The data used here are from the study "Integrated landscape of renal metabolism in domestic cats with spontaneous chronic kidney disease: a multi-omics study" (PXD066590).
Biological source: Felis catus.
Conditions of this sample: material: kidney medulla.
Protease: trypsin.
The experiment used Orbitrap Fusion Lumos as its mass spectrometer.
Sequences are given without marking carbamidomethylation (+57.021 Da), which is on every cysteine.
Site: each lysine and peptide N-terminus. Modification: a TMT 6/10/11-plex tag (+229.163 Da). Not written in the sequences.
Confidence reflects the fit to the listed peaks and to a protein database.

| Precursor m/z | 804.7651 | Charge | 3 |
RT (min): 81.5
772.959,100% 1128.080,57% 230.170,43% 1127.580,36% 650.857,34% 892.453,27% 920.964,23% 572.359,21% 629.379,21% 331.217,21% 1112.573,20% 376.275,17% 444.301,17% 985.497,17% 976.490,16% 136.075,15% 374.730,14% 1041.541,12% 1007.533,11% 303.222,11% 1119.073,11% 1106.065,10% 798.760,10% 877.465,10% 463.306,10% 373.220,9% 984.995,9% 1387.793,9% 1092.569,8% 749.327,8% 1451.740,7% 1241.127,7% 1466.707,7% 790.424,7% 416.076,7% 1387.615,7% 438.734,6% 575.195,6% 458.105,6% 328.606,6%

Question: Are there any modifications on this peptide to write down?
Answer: No, nothing to report.

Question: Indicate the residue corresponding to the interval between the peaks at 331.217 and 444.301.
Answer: Observed 113.084, residue mass 113.084, matched to leucine or isoleucine (L/I).

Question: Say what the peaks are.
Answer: 376.275 is y1, 463.306 is y2, 374.730 is y4²⁺, 650.857 is y8²⁺, 892.453 is y13²⁺, 920.964 is y14²⁺, 984.995 is y15²⁺, 1041.541 is y16²⁺, 331.217 is b1, 444.301 is b2, 572.359 is b3, 629.379 is b4, 1112.573 is b9, 1007.533 is y6-NH3, 976.490 is y15-NH3²⁺, 303.222 is a1, 798.760 is prec-H2O³⁺, 136.075 is imm(Y), 230.170 is tag ion, 985.497 is y15²⁺ isotope

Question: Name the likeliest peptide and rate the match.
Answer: TIQGPPSSDYIFERESK (99%)

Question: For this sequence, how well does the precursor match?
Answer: -0.2 ppm, based on a calculated m/z of 804.7652.